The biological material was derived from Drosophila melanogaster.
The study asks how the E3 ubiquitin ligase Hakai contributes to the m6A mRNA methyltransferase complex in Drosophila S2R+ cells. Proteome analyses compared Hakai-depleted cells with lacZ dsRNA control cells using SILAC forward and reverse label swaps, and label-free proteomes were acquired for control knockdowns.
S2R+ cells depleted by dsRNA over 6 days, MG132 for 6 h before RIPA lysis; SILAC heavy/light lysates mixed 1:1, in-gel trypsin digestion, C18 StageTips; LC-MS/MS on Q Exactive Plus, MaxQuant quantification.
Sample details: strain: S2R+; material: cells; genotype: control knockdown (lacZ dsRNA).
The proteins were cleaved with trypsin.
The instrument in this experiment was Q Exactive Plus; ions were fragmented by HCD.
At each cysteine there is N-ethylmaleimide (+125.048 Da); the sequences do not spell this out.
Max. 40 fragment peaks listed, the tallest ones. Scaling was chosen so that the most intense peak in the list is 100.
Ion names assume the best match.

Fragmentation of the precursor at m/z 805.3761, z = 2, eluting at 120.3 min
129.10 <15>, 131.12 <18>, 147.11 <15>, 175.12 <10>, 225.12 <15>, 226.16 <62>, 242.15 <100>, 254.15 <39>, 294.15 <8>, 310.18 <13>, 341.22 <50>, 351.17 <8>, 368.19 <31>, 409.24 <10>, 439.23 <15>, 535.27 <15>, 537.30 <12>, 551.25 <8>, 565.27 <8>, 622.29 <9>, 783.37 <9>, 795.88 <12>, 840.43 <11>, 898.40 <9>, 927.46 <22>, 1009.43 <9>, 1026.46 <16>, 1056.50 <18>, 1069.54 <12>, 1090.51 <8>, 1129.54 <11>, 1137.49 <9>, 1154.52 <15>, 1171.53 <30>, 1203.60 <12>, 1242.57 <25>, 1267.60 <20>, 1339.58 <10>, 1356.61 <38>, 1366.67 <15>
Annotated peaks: y1 at 147.11, y2 at 310.18, y3 at 409.24, y5 at 537.30, y8 at 840.43, y9 at 927.46, y10 at 1056.50, y11 at 1171.53, y12 at 1242.57, y13 at 1356.61, b2 at 254.15, b3 at 368.19, b4 at 439.23, y1-H2O at 129.10, y13-NH3 at 1339.58, b3-NH3 at 351.17, a2 at 226.16
Candidates: {"(+26.02)-NLNADESATMGAVYK": "moderate, 70%"}
Neutral mass: 1608.738 Da